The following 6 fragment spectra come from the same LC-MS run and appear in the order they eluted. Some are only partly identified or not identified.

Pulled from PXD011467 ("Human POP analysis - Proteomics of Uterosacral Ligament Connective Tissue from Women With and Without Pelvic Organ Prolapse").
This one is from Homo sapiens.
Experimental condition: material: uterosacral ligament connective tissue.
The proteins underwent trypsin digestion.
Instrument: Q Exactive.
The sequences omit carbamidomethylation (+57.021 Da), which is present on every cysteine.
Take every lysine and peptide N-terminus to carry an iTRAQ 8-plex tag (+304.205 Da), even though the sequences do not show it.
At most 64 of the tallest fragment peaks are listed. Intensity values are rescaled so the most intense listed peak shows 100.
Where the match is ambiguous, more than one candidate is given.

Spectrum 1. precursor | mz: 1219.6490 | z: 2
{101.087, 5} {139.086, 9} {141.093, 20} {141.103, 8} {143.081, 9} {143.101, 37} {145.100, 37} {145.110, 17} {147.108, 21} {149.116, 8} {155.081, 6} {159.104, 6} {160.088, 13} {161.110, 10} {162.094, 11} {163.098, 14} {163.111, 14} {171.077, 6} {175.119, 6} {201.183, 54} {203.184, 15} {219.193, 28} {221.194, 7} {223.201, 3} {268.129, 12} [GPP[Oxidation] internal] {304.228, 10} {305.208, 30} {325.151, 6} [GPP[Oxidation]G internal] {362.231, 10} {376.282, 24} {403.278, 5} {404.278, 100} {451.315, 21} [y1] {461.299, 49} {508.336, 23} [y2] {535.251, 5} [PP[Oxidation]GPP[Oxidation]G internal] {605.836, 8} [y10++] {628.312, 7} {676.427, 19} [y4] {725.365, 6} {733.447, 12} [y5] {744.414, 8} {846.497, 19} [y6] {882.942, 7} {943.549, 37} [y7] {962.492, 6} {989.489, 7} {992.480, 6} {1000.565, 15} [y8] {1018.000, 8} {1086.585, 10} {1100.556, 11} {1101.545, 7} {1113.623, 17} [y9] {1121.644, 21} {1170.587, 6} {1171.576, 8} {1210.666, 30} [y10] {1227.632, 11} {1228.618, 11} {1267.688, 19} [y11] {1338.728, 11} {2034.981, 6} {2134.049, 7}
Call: TGPP[Oxidation]GPSGISGPP[Oxidation]GPP[Oxidation]GPAGK (prob. 65%) or none of these (prob. 35%)
Precursor neutral mass: 2437.283 Da

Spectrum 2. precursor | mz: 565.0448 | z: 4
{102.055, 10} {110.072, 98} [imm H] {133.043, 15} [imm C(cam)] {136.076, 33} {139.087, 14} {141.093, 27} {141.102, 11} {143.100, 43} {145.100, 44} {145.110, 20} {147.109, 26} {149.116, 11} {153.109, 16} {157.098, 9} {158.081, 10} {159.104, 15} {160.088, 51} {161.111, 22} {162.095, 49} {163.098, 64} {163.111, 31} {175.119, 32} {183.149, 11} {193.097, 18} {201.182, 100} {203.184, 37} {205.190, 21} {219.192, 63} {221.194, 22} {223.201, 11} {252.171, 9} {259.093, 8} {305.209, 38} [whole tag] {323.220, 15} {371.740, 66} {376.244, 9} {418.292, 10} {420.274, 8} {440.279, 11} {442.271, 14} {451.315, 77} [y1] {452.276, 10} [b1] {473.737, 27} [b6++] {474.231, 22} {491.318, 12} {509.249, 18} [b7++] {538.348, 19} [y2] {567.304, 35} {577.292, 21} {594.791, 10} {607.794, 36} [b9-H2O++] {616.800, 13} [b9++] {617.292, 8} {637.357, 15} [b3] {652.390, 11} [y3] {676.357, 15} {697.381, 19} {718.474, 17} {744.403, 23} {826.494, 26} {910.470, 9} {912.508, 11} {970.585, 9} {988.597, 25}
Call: FNAHGDANTIVCNSK isolated at M+1 (prob. 95%)
PTMs: only the fixed ones
Molecular formula: C82[13C]14H154N28[15N]2O30S
Intensity explained: 23%
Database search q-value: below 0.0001
Source protein: Galectin-1 (LGALS1, P09382)
Protein's organism: Homo sapiens
Precursor neutral mass: 2256.150 Da (M+1 peak)
Order taken from the database: N2-A3, H4-D6, N8-T9, I10-C12

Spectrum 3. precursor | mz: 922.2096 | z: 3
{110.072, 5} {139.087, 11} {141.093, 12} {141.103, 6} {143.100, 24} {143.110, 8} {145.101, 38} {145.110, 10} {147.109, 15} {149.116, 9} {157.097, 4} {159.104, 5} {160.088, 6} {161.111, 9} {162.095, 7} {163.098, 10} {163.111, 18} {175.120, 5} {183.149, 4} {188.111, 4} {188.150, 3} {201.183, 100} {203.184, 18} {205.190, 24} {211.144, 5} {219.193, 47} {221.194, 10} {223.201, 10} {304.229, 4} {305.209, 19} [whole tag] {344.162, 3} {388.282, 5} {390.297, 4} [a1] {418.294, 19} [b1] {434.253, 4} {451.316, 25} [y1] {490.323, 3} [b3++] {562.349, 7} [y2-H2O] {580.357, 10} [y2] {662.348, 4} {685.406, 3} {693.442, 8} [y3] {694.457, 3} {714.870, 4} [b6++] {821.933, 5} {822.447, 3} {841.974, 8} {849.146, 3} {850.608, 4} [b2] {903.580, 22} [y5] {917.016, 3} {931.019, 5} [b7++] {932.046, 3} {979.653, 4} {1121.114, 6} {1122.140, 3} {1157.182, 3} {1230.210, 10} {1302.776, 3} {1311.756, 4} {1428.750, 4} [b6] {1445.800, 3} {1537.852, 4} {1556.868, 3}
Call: LKECCEKPLLEK isolated at M+1 (prob. 99%)
PTMs: only the fixed ones
Molecular formula: C94[13C]28H211N29[15N]4O33S2
Intensity explained: 21%
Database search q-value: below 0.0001
Source protein: Albumin (ALB, P02768)
Protein's organism: Homo sapiens
Precursor neutral mass: 2763.607 Da (M+1 peak)
Order taken from the database: C4-E6, P8-L9

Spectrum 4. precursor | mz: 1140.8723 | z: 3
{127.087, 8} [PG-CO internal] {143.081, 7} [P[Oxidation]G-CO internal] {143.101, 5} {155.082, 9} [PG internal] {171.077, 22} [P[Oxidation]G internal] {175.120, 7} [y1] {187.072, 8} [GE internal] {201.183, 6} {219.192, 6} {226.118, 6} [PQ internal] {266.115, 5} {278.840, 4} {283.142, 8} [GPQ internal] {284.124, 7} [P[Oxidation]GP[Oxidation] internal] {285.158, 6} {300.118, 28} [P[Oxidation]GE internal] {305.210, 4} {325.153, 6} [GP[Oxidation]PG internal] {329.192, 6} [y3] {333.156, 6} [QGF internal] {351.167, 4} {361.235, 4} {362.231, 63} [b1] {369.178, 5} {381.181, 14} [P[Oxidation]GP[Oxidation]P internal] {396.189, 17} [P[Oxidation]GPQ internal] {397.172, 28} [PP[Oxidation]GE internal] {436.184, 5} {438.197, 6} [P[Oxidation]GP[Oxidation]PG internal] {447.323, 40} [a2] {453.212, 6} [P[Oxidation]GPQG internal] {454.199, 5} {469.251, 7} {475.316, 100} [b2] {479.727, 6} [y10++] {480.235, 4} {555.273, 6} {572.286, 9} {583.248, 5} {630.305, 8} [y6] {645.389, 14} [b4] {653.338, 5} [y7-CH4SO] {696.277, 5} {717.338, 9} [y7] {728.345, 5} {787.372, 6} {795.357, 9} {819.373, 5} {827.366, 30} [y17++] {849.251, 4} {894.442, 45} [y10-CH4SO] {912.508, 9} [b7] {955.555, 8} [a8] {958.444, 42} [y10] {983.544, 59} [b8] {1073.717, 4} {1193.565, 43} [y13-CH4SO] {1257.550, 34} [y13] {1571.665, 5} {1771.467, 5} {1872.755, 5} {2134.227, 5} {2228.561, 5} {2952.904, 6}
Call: GLP[Oxidation]GP[Oxidation]PGAP[Oxidation]GPQGFQGPP[Oxidation]GEP[Oxidation]GEP[Oxidation]GASGPM[Oxidation]GPR (prob. 20%) or GLP[Oxidation]GPP[Oxidation]GAP[Oxidation]GPQGFQGP[Oxidation]PGEP[Oxidation]GEP[Oxidation]GASGPM[Oxidation]GPR (prob. 20%) or none of these (prob. 60%)
Same sequence; the site is what is uncertain.
Precursor neutral mass: 3419.595 Da

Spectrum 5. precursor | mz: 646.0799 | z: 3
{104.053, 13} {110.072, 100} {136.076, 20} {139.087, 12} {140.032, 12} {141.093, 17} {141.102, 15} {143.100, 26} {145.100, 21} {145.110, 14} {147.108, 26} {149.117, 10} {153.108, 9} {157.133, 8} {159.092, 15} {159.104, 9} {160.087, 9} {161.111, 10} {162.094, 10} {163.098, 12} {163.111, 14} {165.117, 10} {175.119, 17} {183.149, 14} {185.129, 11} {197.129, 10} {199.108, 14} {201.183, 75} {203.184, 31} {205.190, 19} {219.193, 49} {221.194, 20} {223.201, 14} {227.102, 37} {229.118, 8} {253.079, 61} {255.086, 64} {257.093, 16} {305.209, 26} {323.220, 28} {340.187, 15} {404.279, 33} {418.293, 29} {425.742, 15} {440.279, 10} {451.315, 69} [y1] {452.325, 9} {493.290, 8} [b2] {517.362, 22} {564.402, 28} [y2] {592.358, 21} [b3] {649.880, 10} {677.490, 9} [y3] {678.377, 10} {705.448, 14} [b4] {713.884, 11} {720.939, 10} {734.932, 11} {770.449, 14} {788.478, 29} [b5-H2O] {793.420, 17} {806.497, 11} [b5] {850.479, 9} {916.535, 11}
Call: STVLTIPEIIIK isolated at M+1 (prob. 80%) or none of these (prob. 20%)
Precursor neutral mass: 1935.218 Da (M+1 peak)

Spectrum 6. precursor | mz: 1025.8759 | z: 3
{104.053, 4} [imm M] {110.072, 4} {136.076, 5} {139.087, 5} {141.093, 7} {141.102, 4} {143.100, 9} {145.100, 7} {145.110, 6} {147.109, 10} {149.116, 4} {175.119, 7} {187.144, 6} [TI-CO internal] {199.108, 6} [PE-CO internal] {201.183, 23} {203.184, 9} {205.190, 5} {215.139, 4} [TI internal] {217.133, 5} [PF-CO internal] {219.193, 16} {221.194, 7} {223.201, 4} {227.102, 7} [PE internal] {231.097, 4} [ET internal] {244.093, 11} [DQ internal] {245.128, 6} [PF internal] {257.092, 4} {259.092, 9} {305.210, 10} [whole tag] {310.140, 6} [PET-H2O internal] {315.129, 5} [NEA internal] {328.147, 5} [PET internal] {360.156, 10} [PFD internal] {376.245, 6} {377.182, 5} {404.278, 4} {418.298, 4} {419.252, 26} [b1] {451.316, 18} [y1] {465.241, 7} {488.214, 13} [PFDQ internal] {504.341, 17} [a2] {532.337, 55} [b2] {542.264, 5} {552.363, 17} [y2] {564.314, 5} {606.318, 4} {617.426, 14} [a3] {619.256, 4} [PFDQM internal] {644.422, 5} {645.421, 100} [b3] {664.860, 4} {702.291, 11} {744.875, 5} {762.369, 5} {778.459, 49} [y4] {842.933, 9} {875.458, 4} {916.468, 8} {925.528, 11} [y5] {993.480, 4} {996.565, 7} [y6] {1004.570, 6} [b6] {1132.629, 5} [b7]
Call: NLIPFDQMTIEDLNEAFPETK isolated at M+2 (prob. 95%)
PTMs: only the fixed ones
Molecular formula: C124[13C]14H217N31[15N]2O43S
Intensity explained: 64%
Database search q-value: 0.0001
Source protein: ATP synthase peripheral stalk subunit d, mitochondrial (ATP5PD, O75947)
Protein's organism: Homo sapiens
Precursor neutral mass: 3074.606 Da (M+2 peak)
Order taken from the database: P4-D6, M8-E15, P18-E19